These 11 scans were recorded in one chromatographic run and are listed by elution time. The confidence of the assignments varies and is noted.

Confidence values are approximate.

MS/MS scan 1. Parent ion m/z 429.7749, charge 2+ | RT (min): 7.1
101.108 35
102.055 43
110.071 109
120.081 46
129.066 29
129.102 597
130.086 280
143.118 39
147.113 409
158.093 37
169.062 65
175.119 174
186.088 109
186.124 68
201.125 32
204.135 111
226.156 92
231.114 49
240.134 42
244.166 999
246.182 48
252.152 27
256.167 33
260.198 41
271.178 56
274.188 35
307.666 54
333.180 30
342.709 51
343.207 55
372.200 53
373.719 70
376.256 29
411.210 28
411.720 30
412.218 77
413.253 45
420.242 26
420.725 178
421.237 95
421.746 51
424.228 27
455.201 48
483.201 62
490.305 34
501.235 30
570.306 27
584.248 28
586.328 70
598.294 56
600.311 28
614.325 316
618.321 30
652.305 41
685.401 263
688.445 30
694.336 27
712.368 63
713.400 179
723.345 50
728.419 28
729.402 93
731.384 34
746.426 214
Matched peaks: -
Peptide: not identified
Precursor neutral mass: 857.535 Da

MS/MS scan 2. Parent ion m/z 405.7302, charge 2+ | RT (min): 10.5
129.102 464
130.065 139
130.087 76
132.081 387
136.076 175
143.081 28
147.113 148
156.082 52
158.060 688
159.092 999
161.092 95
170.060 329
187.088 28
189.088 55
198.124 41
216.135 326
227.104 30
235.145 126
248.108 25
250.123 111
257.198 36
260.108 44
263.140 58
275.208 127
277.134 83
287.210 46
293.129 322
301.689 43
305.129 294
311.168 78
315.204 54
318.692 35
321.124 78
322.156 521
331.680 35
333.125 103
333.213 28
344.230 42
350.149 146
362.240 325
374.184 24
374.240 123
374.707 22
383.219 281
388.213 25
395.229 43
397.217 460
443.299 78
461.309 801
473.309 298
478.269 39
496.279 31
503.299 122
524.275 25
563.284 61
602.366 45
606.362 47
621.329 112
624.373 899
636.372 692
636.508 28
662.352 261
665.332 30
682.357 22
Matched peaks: 147.113 -> y1 +K; 275.208 -> y2 +K; 362.240 -> y3 +S; 461.309 -> y4 +V; 350.149 -> b3 +HDP; 129.102 -> y1-H2O; 130.087 -> y1-NH3; 257.198 -> y2-H2O; 344.230 -> y3-H2O; 443.299 -> y4-H2O; 397.217 -> p-NH3 2+; 315.204 -> internal VSK
Peptide: HDPVSKK
P(correct): 40%
Precursor neutral mass: 809.446 Da

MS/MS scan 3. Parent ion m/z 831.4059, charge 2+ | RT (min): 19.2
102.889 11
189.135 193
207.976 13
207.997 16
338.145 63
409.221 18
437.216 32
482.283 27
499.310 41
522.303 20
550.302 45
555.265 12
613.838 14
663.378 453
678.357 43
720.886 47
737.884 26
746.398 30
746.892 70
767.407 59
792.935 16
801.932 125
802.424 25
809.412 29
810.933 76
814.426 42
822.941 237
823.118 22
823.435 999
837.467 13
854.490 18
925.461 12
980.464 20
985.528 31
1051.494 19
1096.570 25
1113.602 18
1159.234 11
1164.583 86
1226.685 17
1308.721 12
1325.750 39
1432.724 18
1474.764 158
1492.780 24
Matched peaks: -
Peptide: unidentified
Precursor neutral mass: 1660.797 Da

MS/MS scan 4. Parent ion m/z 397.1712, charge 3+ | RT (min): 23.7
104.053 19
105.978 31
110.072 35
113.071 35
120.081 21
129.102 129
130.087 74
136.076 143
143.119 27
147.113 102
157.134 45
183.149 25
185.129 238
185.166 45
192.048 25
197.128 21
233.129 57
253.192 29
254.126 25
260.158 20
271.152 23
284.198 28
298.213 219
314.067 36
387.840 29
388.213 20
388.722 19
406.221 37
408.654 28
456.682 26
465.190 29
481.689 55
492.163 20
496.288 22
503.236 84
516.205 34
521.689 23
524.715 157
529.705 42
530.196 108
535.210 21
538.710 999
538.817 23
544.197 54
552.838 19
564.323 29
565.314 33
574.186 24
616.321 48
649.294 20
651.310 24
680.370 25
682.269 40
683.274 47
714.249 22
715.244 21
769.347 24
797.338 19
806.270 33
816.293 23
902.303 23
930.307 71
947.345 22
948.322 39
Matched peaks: -
Peptide: unassigned
Precursor neutral mass: 1188.492 Da

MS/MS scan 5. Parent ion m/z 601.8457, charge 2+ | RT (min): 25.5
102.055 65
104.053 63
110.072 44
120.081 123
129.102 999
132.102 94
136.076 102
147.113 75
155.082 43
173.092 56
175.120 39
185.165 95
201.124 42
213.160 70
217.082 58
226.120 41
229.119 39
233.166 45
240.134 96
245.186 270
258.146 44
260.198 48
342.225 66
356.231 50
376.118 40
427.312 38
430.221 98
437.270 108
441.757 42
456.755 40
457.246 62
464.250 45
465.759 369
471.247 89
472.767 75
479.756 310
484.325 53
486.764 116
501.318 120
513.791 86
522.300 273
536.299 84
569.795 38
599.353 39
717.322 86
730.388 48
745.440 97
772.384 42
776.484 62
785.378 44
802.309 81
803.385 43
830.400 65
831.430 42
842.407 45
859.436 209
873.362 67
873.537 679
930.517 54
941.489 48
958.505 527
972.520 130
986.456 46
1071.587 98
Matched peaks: -
Peptide: not identified
Precursor neutral mass: 1201.677 Da

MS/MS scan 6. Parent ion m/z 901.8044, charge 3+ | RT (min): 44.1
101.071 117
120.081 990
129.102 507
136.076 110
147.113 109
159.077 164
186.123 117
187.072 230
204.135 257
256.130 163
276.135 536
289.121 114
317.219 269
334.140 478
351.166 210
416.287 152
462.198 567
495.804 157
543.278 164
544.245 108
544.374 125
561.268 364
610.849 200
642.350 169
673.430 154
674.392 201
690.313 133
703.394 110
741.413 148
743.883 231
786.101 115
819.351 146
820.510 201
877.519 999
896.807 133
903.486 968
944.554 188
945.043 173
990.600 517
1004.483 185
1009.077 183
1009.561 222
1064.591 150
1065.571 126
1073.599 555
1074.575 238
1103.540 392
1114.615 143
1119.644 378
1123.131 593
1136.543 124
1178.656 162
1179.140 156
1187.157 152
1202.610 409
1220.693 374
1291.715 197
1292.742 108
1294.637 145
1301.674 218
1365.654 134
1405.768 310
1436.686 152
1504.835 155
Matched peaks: -
Peptide: not identified
Precursor neutral mass: 2702.391 Da

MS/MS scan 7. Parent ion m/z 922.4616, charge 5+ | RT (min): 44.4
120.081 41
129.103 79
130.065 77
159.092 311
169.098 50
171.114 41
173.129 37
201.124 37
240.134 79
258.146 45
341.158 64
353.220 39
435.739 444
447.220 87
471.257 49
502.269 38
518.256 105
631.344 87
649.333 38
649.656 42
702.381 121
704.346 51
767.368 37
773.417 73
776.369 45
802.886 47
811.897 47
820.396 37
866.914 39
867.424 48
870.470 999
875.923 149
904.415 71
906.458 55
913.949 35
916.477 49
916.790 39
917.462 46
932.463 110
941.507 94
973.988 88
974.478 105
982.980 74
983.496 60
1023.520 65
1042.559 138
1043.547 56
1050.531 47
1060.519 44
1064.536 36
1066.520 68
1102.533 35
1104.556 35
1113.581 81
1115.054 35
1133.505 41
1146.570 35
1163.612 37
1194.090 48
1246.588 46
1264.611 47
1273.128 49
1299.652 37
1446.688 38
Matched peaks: -
Peptide: none found
Precursor neutral mass: 4607.272 Da

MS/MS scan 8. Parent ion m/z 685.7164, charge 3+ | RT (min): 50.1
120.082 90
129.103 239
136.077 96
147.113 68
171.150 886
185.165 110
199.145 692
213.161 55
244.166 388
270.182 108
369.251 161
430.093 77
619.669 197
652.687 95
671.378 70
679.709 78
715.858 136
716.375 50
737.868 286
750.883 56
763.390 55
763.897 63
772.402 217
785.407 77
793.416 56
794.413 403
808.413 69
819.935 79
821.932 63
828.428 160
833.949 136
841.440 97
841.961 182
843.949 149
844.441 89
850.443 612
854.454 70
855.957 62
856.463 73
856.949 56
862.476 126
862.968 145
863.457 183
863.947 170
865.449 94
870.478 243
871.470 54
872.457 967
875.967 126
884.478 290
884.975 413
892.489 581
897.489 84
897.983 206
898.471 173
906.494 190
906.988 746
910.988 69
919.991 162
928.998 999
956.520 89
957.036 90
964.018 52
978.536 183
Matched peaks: -
Peptide: not identified
Precursor neutral mass: 2054.127 Da

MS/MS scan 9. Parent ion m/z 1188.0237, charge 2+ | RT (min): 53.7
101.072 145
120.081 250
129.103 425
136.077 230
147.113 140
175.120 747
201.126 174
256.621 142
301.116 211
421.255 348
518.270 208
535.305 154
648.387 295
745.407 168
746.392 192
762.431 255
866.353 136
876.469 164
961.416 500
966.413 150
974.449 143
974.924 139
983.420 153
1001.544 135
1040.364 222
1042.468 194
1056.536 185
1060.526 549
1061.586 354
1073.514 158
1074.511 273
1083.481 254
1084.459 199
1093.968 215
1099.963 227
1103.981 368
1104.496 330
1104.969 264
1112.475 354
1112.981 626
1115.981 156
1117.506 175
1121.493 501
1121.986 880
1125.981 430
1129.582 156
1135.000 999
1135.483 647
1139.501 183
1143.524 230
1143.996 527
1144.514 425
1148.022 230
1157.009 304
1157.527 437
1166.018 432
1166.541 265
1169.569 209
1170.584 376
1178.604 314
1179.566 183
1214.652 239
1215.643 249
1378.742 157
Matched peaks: -
Peptide: not identified
Precursor neutral mass: 2374.033 Da

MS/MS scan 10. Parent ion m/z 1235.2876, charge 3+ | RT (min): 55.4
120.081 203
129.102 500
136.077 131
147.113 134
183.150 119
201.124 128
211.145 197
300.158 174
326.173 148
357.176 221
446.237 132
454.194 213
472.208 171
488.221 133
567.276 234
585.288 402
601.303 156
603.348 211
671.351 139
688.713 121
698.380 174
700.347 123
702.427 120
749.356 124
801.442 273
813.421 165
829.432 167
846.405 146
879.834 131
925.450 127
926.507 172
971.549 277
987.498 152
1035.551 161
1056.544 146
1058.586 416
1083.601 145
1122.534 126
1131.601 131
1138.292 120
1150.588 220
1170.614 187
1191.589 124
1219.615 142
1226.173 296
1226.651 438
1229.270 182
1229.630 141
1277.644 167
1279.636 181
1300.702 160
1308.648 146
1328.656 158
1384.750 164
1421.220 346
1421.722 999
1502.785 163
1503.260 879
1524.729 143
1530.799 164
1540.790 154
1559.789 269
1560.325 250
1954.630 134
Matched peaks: -
Peptide: no peptide assigned
Precursor neutral mass: 3702.841 Da

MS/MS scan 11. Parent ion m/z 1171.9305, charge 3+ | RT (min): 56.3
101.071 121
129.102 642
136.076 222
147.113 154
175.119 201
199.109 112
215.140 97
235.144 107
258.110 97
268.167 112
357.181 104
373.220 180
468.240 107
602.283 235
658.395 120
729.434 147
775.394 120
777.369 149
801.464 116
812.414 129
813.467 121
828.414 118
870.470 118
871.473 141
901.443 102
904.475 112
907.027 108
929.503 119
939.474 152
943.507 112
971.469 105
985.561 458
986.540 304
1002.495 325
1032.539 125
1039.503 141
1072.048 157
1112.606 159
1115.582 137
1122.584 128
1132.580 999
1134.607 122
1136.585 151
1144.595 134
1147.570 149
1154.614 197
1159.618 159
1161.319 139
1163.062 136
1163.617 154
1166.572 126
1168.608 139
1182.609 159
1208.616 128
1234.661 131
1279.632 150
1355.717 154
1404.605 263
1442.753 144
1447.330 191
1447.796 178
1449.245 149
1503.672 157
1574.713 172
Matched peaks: -
Peptide: no peptide assigned
Precursor neutral mass: 3512.770 Da

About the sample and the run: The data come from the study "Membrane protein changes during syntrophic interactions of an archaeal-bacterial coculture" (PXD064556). Species listed for the study: Nitratidesulfovibrio vulgaris str. Hildenborough and Methanococcus maripaludis S2. Stationary-phase cells pelleted, washed, sonicated in Tris; 100 µg protein reduced, alkylated and trypsin-digested by protein aggregation capture; peptides analysed by EASY nanoLC1000 with Orbitrap Exploris 480 MS/MS, label-free. Conditions of this sample: treatment: monoculture; material: whole cells; medium: CCMA medium, anaerobic, 37 °C; time: stationary phase. The proteins were cleaved with trypsin. Instrument and fragmentation method: Orbitrap Exploris 480, HCD.